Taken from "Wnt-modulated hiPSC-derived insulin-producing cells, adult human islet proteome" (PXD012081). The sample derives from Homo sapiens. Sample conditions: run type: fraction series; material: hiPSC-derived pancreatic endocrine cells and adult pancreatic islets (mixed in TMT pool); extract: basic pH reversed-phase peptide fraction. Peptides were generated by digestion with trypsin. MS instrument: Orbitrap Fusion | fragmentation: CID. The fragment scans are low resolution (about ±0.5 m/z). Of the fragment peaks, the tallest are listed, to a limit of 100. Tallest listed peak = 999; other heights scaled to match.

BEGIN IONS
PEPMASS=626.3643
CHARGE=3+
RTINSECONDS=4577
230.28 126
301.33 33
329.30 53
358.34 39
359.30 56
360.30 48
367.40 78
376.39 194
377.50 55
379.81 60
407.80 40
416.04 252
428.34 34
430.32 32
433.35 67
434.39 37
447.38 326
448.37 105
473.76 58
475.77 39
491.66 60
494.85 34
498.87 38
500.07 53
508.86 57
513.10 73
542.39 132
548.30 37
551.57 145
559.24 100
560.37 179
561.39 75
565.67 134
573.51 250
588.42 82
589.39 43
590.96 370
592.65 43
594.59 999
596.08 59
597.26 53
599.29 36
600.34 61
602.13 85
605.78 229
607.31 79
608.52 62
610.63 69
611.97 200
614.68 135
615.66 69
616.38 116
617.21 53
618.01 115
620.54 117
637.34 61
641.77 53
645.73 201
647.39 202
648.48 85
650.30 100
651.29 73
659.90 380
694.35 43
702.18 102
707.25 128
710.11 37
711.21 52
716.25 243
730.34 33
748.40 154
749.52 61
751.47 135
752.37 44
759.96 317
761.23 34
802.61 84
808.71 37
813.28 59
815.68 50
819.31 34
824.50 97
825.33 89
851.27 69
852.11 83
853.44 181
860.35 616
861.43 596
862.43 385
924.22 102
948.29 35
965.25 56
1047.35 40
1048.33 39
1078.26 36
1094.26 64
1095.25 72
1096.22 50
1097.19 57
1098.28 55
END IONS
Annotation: {"y1": 376.39, "y2": 447.38, "y3": 560.37, "y4": 647.39, "y5": 748.40, "y10++": 659.90, "y12++": 759.96, "b3": 559.24, "b5++": 416.04, "b8++": 565.67, "y3-H2O": 542.39, "b10-H2O++": 650.30, "parent-H2O+++": 620.54, "y1 iso1": 377.50, "y2 iso1": 448.37, "y3 iso1": 561.39, "y4 iso1": 648.48, "y5 iso1": 749.52}
Likeliest peptide: (+229.16)-EAERDVSLTSLAK(+229.16)
Reliability: 0.99
Modified residues: a TMT 6/10/11-plex tag on the N-terminus and a TMT 6/10/11-plex tag on K13
Formula: C75[13C]8H143N19[15N]2O27
Mass error: +2.1 ppm
Cleavages seen: 8 of 12
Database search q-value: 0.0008
Taxon: Homo sapiens
Observed mass: 1876.071 Da
Residues whose order the peaks leave open: A2-E3, R4-D5, V6-L8